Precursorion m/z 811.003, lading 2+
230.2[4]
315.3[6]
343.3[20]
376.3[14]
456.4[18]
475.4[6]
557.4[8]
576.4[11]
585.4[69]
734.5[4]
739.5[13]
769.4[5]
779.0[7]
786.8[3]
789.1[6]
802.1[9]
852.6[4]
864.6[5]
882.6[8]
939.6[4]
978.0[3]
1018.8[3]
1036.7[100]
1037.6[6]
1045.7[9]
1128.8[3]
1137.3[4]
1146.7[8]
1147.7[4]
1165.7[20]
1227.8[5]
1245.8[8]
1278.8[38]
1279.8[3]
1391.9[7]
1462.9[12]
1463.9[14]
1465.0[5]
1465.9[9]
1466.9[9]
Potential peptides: {"(+229.16)-ILEPSLYTVK(+229.16)": "99%"}
Mods: a TMT 6/10/11-plex tag on the N-terminus and a TMT 6/10/11-plex tag on K10
Chemical formula: C71[13C]8H131N13[15N]2O20
Protein's organism: Homo sapiens
Neutral mass: 1619.991 Da
Ions assigned:
315.3	a1
343.3	b1
376.3	y1
456.4	b2
475.4	y2
557.4	a3
576.4	y3
585.4	b3
739.5	y4
769.4	b5
802.1	p-H2O 2+
852.6	y5
864.6	b6-H2O
882.6	b6
939.6	y6
1018.8	y7-H2O
1036.7	y7
1037.6	y7 isotope
1045.7	b7
1128.8	b8-H2O
1146.7	b8
1165.7	y8
1227.8	b9-H2O
1245.8	b9
1278.8	y9
1279.8	y9 isotope

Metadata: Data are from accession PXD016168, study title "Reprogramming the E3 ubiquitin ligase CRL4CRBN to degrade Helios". Origin (species): Homo sapiens. Sample details: run type: fraction series; strain: Jurkat; material: cells; health: T-cell acute lymphoblastic leukemia cell line; time: 4 hours; tmt channels: vehicle (DMSO) x3, ALV1 1 µM, ALV2 1 µM; fraction: 10. Proteins were cut into peptides with trypsin. Spectra were recorded on Orbitrap Fusion Lumos using CID fragmentation. Fragment m/z values are accurate only to about 0.5.